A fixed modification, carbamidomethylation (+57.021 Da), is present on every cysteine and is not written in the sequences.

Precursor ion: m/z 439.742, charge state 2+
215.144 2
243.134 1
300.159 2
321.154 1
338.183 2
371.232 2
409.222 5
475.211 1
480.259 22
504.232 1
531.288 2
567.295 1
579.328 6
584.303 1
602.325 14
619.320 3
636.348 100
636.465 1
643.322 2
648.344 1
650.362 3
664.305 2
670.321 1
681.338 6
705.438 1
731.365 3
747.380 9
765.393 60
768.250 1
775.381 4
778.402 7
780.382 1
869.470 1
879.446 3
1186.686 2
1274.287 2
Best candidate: LEGVAAYR (confident, 99%)
Chemical formula: C39H63N11O12 | Calculated mass: 877.4658 Da | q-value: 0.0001 | Order not fixed by the main ion series: Y7-R8
Ion assignments: 215.144 a2, 243.134 b2, 300.159 b3, 321.154 y2-NH3, 338.183 y2, 409.222 y3, 480.259 y4, 579.328 y5, 619.320 y6-NH3, 636.348 y6, 747.380 y7-H2O, 765.393 y7

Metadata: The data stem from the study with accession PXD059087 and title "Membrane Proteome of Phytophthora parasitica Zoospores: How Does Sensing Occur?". The analysed material came from Phytophthora nicotianae. Conditions of this sample: material: zoospore flagella membrane fraction; time: zoospore stage; medium: V8 liquid medium, then 2% water agar for 7 days, zoospores released in water; extract: membrane-enriched (Mem-PER), SDS-PAGE gel band in-gel tryptic digest. The peptides result from digestion with trypsin. These spectra were measured on timsTOF Pro.